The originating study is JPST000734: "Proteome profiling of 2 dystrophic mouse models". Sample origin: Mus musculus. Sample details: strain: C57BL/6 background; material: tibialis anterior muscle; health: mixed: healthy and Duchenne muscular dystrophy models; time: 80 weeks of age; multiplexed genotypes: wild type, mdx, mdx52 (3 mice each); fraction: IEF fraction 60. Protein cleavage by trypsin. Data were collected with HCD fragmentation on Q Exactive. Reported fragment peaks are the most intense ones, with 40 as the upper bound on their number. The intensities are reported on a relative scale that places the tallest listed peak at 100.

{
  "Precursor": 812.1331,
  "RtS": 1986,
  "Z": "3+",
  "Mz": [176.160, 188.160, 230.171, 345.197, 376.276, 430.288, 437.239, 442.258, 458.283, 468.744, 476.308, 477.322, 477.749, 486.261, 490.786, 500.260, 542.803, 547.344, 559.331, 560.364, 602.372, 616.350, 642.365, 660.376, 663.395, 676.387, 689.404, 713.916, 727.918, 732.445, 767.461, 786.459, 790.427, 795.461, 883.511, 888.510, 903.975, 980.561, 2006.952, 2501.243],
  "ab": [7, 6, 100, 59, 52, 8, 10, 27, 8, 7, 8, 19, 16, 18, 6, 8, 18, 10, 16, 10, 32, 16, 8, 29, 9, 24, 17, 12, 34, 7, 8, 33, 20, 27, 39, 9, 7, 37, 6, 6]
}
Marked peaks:
230.171: whole tag
345.197: b1
376.276: y1
430.288: a2
442.258: y6(2+)
458.283: b2
490.786: y7(2+)
559.331: b3
602.372: y3
642.365: b4-H2O
660.376: b4
663.395: b8(2+)
689.404: y4
727.918: b9(2+)
786.459: y5
795.461: int PPNK(+229.16)E
883.511: y6
980.561: y7
Likeliest peptide: (+229.16)-DITTPPNK(+229.16)EPPPSPEK(+229.16) - 99%
Modifications: a TMT 6/10/11-plex tag on the N-terminus, a TMT 6/10/11-plex tag on K8 and a TMT 6/10/11-plex tag on K16
Calculated monoisotopic mass: 2433.3724 Da
Precursor error: +2.1 ppm
Measured neutral mass: 2433.377 Da
Specificity: one end was not made by the enzyme